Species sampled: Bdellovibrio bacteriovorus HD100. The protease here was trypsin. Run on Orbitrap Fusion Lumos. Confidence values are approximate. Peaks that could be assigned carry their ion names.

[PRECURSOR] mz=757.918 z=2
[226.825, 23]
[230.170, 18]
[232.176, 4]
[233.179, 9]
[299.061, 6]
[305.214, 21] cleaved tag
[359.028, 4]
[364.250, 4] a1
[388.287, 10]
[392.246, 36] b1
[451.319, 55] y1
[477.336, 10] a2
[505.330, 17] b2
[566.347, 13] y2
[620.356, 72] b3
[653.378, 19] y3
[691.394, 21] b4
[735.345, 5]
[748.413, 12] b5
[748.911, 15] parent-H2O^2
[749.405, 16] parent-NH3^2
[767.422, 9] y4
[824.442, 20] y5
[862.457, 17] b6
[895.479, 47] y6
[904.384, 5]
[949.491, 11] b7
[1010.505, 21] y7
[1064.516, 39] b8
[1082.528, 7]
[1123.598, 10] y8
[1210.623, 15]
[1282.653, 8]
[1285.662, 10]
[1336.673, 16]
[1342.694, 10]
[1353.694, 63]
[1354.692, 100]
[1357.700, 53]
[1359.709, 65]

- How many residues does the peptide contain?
  Length: 9 residues.

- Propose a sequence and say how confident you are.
  (tmtpro)-SIDAGNSDK(tmtpro) (99%)